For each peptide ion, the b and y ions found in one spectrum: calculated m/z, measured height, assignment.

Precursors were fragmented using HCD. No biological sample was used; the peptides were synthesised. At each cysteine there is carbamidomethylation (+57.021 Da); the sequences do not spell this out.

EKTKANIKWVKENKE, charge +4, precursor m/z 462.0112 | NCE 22
(148.060, 25) y1
(457.277, 25) b8(2+)
(529.967, 100) y13(3+)
(566.661, 50) b14(3+)

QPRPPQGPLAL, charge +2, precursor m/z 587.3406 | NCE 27
(132.102, 41) y1
(203.139, 86) y2
(226.119, 4) b2
(381.206, 4) b7(2+)
(382.220, 25) b3
(413.276, 31) y4
(429.733, 16) b8(2+)
(470.297, 41) y5
(486.275, 39) b9(2+)
(521.793, 100) b10(2+)
(523.311, 6) y10(2+)
(695.409, 4) y7
(704.384, 31) b6
(761.405, 33) b7
(792.461, 53) y8
(948.562, 16) y9
(971.542, 37) b9
(1042.579, 16) b10
(1045.615, 4) y10

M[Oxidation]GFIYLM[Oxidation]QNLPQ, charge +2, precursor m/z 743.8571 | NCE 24
(147.076, 4) y1
(205.064, 1) b2
(244.129, 100) y2
(352.133, 5) b3
(357.213, 4) y3
(465.217, 3) b4
(599.315, 2) y5
(628.280, 3) b5
(741.364, 3) b6
(746.350, 1) y6
(888.399, 2) b7
(1016.458, 1) b8
(1130.501, 4) b9
(1243.585, 16) b10